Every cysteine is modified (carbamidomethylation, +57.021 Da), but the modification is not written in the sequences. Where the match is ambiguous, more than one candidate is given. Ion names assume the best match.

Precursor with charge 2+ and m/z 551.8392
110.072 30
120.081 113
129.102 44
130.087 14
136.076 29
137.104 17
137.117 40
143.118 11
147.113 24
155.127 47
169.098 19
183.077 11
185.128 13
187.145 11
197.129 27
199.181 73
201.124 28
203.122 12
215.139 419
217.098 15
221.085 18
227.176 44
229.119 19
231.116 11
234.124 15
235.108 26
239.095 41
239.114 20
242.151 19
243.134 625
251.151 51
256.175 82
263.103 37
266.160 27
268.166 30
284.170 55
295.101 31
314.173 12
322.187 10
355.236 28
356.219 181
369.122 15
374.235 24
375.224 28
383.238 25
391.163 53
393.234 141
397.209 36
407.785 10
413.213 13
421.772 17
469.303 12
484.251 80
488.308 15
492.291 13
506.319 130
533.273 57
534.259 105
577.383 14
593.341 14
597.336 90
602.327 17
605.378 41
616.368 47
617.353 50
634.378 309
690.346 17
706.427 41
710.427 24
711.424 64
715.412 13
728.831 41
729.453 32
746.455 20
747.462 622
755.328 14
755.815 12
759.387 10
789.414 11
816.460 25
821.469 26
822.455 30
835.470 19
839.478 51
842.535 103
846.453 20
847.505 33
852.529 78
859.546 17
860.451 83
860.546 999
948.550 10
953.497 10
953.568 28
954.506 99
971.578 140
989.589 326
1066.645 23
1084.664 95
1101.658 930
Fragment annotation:
y1: 155.127
y2: 256.175
y3: 393.234
y4: 506.319
y5: 634.378
y6: 747.462
y6(2+): 374.235
y7: 860.546
y8: 989.589
b2: 243.134
b3: 356.219
b4: 469.303
b7: 847.505
b8: 948.550
y1-H2O: 137.117
y3-H2O: 375.224
y4-H2O: 488.308
y5-H2O: 616.368
y5-NH3: 617.353
y6-H2O: 729.453
y7-H2O: 842.535
y7-H2O(2+): 421.772
y8-H2O: 971.578
a2: 215.139
internal-IL-CO: 199.181
internal-IL: 227.176
internal-HT: 239.114
internal-LQ: 242.151
internal-IH: 251.151
internal-ILQ: 355.236
internal-LQIH: 492.291
imm H: 110.072
Proposed peptide: LEILQIHTK(+8) (prob. 99%)
Modifications: a heavy SILAC label on K9
Formula: C44[13C]6H87N11[15N]2O14
Precursor error: +0.1 ppm
From protein: Transitional endoplasmic reticulum ATPase (VCP, P55072)
Protein's organism: Homo sapiens
Stretches of unproven order: none

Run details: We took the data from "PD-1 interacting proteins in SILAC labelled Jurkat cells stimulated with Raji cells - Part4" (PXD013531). The sample comes from Homo sapiens. Experimental condition: strain: Jurkat T cells with heavy-labelled Raji B cells; material: PD-1-OST affinity-purified complexes from cell lysate; extract: Strep-Tactin affinity purification. Protease: trypsin. Instrument: Orbitrap Fusion Lumos. Where isotope peaks gave a fragment's charge, it was converted to its singly charged m/z.